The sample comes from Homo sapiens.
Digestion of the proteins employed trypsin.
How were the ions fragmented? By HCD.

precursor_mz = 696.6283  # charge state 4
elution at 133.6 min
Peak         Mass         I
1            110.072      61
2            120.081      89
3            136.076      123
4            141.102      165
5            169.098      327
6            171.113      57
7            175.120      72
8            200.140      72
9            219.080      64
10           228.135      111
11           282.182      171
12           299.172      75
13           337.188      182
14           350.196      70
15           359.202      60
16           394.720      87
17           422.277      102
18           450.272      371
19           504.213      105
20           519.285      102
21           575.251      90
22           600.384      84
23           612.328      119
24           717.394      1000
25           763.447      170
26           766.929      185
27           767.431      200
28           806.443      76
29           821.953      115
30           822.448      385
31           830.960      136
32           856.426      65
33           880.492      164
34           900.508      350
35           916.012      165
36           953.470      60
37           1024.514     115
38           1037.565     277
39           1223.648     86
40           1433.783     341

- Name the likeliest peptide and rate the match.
  PAPALPTSAM(ox)AVQVPLWHHYLQAIR
ID confidence: confident, 99%

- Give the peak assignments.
  - 175.12: y1
- 600.38: y5
- 763.45: y6
- 900.51: y7
- 1037.57: y8
- 519.29: y8^2+
- 1223.65: y9
- 612.33: y9^2+
- 1433.78: y11
- 717.39: y11^2+
- 766.93: y12^2+
- 830.96: y13^2+
- 880.49: y14^2+
- 916.01: y15^2+
- 169.10: b2
- 337.19: b4
- 450.27: b5
- 806.44: b9
- 953.47: b10
- 1024.51: b11
- 822.45: y13-NH3^2+
- 141.10: a2
- 422.28: a5
- 171.11: int(AV)
- 200.14: int(VQ-CO)
- 219.08: int(AM(ox))
- 228.14: int(VQ)
- 282.18: int(PAL)
- 299.17: int(AVQ)
- 504.21: int(PTSAM(ox))
- 575.25: int(PTSAM(ox)A)
- 110.07: Imm-H
- 136.08: Imm-Y
- 767.43: y12^2+ M+1

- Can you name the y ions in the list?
  y1, y5, y6, y7, y8, y9, y11, y12, y13, y14 and y15.

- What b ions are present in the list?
  b2, b4, b5, b9, b10 and b11.

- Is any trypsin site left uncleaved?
  No site was missed.

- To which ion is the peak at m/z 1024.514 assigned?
  It is b11 at m/z 1024.514: the first 11 residues (PAPALPTSAMA), charge 1+.